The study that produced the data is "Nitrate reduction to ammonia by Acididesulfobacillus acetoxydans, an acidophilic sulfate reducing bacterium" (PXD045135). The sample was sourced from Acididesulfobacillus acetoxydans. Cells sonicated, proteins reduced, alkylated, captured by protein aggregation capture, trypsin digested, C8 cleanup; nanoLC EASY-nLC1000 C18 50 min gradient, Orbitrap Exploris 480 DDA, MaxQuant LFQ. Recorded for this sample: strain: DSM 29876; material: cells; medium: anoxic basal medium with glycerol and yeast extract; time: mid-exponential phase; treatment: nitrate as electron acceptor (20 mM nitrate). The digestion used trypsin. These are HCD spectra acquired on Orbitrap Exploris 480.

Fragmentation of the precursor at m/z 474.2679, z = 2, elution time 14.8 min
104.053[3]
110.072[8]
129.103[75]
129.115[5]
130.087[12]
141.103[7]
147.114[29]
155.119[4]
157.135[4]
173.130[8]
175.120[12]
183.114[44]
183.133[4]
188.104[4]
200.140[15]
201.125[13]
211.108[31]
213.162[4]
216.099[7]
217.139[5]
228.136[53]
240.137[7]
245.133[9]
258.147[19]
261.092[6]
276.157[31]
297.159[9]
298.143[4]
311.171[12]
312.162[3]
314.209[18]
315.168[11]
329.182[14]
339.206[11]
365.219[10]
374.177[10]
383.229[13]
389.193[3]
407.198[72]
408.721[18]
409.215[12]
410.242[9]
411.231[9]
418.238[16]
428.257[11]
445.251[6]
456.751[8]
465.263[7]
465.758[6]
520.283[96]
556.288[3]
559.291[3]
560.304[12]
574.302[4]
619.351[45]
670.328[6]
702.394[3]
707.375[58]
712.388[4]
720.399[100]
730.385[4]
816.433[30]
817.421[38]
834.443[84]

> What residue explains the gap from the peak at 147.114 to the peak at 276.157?
Observed difference: 129.043. Matching residue: glutamate (E). Residue mass: 129.043.

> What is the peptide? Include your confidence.
LNTVIMEK (high)

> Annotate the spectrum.
  147.11 y1
  276.16 y2
  407.20 y3
  520.28 y4
  619.35 y5
  720.40 y6
  834.44 y7
  228.14 b2
  329.18 b3
  428.26 b4
  129.10 y1-H2O
  130.09 y1-NH3
  258.15 y2-H2O
  702.39 y6-H2O
  816.43 y7-H2O
  817.42 y7-NH3
  408.72 y7-H2O++
  409.22 y7-NH3++
  211.11 b2-NH3
  311.17 b3-H2O
  410.24 b4-H2O
  200.14 a2
  465.26 parent-H2O++
  465.76 parent-NH3++
  173.13 int. TV-CO
  183.11 int. TV-H2O
  188.10 int. NT-CO
  201.13 int. TV
  213.16 int. VI
  216.10 int. NT
  217.14 int. IM-CO
  245.13 int. IM
  261.09 int. ME
  297.16 int. NTV-H2O
  314.21 int. TVI
  315.17 int. NTV
  374.18 int. IME
  445.25 int. TVIM
  104.05 imm M

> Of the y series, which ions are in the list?
y1, y2, y3, y4, y5, y6 and y7.

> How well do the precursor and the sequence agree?
Calc. m/z 474.2652, error +5.8 ppm.